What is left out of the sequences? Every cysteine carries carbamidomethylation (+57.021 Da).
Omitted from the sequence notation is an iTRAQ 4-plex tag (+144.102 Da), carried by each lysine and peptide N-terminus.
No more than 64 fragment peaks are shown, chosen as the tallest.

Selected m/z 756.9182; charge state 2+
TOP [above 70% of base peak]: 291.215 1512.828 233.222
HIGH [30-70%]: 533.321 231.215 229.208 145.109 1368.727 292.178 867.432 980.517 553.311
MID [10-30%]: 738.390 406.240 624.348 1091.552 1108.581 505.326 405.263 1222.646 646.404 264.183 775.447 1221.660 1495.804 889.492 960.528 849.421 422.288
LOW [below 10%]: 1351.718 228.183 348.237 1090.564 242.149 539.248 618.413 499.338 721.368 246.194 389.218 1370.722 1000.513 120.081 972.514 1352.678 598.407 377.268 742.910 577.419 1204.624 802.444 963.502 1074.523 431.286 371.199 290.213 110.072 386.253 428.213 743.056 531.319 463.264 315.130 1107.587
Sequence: FLQLENAFDK
Probability correct: 99%
Modified residues: only the fixed ones
Mass error: -0.6 ppm
Bonds covered: 9 of 9
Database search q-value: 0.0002
Source protein: DNA-directed RNA polymerase subunit beta (rpoB, Q5F5R5)
Residues the ladder does not order: none
Annotated peaks: y1+ 291.215 | p+ 1512.828 | b3+ 533.321 | whole tag 145.109 | b1+ 292.178 | y6+ 867.432 | y7+ 980.517 | y3+ 553.311 | y5+ 738.390 | y2+ 406.240 | y4+ 624.348 | y8-NH3+ 1091.552 | y8+ 1108.581 | a3+ 505.326 | b2+ 405.263 | b4+ 646.404 | a1+ 264.183 | b5+ 775.447 | y9+ 1221.660 | b6+ 889.492 | b7+ 960.528 | y6-H2O+ 849.421 | b8-NH3+ 1090.564 | internal LQ 242.149 | a4+ 618.413 | y5-NH3+ 721.368 | y2-NH3+ 389.218 | Imm-F 120.081 | a2+ 377.268 | internal LENA 428.213 | internal ENA 315.130 | b8+ 1107.587

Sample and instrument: Species sampled: Neisseria gonorrhoeae. Enzymatic digestion was performed using trypsin. Spectrometer: Q Exactive.